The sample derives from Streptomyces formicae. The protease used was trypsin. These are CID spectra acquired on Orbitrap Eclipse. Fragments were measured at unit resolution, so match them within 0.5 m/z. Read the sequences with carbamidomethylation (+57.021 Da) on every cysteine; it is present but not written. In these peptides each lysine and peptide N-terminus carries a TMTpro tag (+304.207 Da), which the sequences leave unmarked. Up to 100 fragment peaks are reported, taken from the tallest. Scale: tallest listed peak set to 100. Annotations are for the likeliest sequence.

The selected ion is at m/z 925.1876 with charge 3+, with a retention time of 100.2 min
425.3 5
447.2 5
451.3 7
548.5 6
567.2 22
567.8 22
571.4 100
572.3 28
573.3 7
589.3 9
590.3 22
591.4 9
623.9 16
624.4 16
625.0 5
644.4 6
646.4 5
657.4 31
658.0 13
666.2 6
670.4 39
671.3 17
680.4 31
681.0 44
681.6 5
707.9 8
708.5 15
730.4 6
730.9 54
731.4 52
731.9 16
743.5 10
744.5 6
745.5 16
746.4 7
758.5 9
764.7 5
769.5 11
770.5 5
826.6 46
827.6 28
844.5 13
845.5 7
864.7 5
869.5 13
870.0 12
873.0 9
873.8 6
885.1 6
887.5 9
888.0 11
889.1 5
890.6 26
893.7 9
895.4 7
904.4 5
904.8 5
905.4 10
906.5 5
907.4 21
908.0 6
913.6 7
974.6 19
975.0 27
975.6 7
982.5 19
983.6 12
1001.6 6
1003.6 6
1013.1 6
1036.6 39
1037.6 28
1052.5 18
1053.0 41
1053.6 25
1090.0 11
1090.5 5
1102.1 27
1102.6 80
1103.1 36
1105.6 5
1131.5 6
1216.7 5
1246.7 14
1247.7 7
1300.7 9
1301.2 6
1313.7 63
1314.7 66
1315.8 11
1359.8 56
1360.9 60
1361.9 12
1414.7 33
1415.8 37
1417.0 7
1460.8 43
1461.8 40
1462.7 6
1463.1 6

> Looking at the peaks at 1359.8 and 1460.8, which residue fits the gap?
Peak-to-peak difference 101.0; matches threonine (T), residue mass 101.0.

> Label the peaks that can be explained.
571.4: y5, 1102.6: b19²⁺, 1313.7: y13, 1360.9: b10 isotope, 1359.8: b10, 826.6: y8, 1460.8: b11, 1053.0: b18²⁺, 1461.8: b11 isotope, 1036.6: b7, 670.4: y6, 1414.7: y14, 657.4: y13²⁺, 572.3: y5 isotope, 827.6: y8 isotope, 1037.6: b7 isotope, 590.3: b3, 982.5: y10, 974.6: b16²⁺, 671.3: y6 isotope, 1246.7: b9, 869.5: y17²⁺, 983.6: y10 isotope, 769.5: y7, 758.5: b5, 591.4: b3 isotope, 707.9: y14²⁺, 1247.7: b9 isotope, 1216.7: y12, 764.7: y15²⁺

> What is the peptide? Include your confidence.
ATLPAYDPLITPSFGVGVVPEAVR [99%]

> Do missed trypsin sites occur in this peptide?
The peptide contains none.

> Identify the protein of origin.
Putative aminoglycoside acetyltransferase (KY5_1848, A0A291Q5T8), residues 94 to 117.

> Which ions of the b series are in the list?
b3, b5, b7, b9, b10, b11, b16, b18 and b19.

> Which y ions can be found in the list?
y5, y6, y7, y8, y10, y12, y13, y14, y15 and y17.